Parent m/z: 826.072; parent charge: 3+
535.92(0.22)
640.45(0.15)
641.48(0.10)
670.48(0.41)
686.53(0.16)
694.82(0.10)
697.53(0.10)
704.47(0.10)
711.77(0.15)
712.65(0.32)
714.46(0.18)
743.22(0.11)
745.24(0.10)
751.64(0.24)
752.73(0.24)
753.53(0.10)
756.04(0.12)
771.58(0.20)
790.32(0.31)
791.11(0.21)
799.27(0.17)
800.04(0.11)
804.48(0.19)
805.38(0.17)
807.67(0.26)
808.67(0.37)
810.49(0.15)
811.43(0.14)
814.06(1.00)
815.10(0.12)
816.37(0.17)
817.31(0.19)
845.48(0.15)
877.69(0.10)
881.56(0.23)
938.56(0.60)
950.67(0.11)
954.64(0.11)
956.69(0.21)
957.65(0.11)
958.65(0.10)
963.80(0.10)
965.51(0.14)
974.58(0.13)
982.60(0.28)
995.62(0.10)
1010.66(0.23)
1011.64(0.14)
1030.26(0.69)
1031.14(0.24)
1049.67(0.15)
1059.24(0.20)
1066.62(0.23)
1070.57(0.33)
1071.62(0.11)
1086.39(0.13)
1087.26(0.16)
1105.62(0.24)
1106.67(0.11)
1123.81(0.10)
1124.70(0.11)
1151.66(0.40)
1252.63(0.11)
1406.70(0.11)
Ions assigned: 845.48 (y8+); 1070.57 (y11+); 535.92 (y11++); 808.67 (y16++); 1123.81 (y23++); 790.32 (b8+); 974.58 (b10+); 1406.70 (b14+); 816.37 (b17++); 1066.62 (b22++); 1151.66 (b24++); 1071.62 (y11+ M+1)
Top candidate: MVAGTC[+57.0215]IGAIAMTEPGAGSDLQGIR
Probability correct: 0.90
Formula: C102H174N30O35S3
Calculated monoisotopic mass: 2475.1920 Da
Cleavages seen: 8 of 24
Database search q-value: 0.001
Neutral mass: 2475.194 Da
Residues whose order the peaks leave open: M1-V2, A3-G8, A11-E14, P15-A17, G18-Q22, G23-I24

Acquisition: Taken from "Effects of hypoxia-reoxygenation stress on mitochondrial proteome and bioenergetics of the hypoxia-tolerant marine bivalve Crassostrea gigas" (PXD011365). In terms of species, the sample is from Magallana gigas. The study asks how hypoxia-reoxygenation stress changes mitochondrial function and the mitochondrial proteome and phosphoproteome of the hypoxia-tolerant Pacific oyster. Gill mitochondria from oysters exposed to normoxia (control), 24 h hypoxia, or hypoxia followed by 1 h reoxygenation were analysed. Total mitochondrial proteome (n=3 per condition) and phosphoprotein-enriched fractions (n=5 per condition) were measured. Conditions of this sample: material: gill mitochondria; extract: phosphoprotein-enriched mitochondrial proteins. Digestion was done with trypsin. Fragment tolerance: 0.5 m/z.